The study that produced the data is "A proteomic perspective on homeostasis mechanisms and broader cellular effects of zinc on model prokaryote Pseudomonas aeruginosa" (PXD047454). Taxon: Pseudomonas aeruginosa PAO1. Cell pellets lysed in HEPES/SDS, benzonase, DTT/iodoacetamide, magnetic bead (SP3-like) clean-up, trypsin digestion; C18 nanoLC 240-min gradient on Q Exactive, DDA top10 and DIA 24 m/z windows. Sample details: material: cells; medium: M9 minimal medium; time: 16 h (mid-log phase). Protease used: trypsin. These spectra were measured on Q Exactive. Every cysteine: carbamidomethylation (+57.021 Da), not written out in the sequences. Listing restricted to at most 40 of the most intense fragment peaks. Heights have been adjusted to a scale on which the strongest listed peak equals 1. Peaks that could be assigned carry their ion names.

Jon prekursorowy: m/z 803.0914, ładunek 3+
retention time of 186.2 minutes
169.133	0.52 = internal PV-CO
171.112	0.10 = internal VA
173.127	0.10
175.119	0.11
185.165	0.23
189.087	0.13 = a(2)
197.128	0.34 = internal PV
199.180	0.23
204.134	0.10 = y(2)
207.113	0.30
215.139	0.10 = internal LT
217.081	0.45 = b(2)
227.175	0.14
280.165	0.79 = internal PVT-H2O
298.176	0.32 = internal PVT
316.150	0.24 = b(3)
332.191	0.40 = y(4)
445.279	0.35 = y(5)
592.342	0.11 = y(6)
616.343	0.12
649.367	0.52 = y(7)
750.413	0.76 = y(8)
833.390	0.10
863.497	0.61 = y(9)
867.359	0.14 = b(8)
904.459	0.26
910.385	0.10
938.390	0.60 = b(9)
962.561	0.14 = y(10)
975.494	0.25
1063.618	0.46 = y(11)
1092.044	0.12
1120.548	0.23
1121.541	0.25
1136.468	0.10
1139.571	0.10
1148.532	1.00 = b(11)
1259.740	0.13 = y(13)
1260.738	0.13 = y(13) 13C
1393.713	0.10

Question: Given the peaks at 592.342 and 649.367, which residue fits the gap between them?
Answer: That is a gap of 57.025, so it matches glycine (G) (residue mass 57.021).

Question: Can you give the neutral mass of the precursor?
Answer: That works out to 2406.252 Da: (m/z − 1.00728) × 3.

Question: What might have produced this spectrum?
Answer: SEVANDNHAPIPVTVLTGFLGAGK
Conf.: 99%

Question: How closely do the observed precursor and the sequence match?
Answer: Referenced to the computed m/z of 803.0921, the error is -0.8 ppm.

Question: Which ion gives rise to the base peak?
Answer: The ion b(11) gives the peak at m/z 1148.532; it corresponds to the first 11 residues (SEVANDNHAPI), charge 1+.

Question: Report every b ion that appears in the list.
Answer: b2, b3, b8, b9 and b11.

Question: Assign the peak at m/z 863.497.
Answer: The identity of the m/z 863.497 peak is y(9): the last 9 residues (LTGFLGAGK), charge 1+.